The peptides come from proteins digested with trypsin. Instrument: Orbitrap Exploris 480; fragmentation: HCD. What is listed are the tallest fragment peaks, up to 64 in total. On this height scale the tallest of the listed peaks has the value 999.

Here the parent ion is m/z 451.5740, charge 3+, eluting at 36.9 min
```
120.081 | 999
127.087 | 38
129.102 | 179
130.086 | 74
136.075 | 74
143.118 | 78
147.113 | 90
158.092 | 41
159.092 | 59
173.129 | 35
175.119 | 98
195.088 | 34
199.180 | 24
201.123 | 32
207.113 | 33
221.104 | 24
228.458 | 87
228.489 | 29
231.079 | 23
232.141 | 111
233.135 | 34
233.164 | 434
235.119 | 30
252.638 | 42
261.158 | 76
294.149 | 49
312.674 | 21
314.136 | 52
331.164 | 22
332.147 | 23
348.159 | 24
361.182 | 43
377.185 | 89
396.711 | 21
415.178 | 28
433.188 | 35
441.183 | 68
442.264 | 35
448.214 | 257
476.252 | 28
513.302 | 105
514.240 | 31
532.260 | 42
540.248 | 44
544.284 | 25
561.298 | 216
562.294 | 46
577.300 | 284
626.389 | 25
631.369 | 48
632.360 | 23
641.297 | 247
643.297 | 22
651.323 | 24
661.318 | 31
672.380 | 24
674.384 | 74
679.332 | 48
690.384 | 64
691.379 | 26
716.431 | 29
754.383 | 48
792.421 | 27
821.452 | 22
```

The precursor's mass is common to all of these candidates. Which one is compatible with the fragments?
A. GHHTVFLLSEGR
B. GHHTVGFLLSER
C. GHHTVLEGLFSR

Answer: A
Matches (b and y ions) = 13 for A, 7 for B and 6 for C.

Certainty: near certain
Peak labels:
120.081 → Imm-F
158.092 → y1-NH3
173.129 → int. TV-CO
175.119 → y1
195.088 → b2
201.123 → int. TV
232.141 → y2
233.164 → int. FL-CO
261.158 → int. FL
314.136 → b3-H2O
331.164 → b6-H2O^2
332.147 → b3
361.182 → y3
396.711 → b7^2
448.214 → y4
532.260 → b5
561.298 → y5
661.318 → b6-H2O
674.384 → y6
679.332 → b6
792.421 → b7
821.452 → y7